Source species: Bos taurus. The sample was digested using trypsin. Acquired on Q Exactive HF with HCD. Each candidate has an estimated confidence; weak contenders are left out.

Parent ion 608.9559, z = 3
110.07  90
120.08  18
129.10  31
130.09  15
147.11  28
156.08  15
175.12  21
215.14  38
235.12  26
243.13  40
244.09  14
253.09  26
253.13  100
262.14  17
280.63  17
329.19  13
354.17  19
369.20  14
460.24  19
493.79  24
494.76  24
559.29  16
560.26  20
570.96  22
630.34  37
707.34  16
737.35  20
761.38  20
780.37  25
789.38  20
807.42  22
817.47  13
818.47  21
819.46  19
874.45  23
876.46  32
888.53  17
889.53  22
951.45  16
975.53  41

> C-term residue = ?
The residue is lysine (K).

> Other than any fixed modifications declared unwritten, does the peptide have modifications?
Yes: carbamidomethylation on C10.

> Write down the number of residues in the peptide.
15 residues in total.

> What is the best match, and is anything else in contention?
- HDLGHFMLHC(cam)LTTDK [near certain, 99%]

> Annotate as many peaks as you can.
110.07 = immonium H | 120.08 = immonium F | 129.10 = y1-18 | 130.09 = y1-17 | 147.11 = y1 | 253.09 = b2 | 262.14 = y2 | 280.63 = b5^2+ | 354.17 = b6^2+ | 560.26 = b5 | 737.35 = y6 | 951.45 = b8

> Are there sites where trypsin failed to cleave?
It has none.

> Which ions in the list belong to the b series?
b2, b5, b6 and b8.